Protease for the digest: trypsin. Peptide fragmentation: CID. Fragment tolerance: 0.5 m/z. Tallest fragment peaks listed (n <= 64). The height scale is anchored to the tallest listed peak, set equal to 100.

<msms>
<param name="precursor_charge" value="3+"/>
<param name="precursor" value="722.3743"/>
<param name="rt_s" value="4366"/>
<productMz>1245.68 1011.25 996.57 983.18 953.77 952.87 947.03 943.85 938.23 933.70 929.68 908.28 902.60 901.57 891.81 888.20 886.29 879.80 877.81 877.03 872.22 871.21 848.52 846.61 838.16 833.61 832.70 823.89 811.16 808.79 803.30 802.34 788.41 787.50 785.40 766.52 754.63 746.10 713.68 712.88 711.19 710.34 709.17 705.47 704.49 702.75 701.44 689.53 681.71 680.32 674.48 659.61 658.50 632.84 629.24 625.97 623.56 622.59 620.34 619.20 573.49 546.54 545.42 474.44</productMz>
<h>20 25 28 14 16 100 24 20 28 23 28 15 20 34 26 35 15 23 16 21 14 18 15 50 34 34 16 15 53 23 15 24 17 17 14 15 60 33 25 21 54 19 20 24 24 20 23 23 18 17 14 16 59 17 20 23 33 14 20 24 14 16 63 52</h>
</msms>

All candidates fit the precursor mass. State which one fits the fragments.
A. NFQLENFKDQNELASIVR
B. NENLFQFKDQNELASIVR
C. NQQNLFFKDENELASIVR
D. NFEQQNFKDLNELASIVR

D - NFEQQNFKDLNELASIVR.

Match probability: 90%
Ions assigned: 474.44 -> y4; 545.42 -> y5; 546.54 -> y5 13C; 629.24 -> b5-H2O or y11 2+; 632.84 -> b10 2+; 658.50 -> y6; 659.61 -> y6 13C; 754.63 -> b12 2+; 787.50 -> y7; 811.16 -> b13 2+; 823.89 -> y14 2+; 846.61 -> b14 2+; 888.20 -> y15 2+; 901.57 -> y8; 902.60 -> y8 13C; 908.28 -> b7; 952.87 -> y16 2+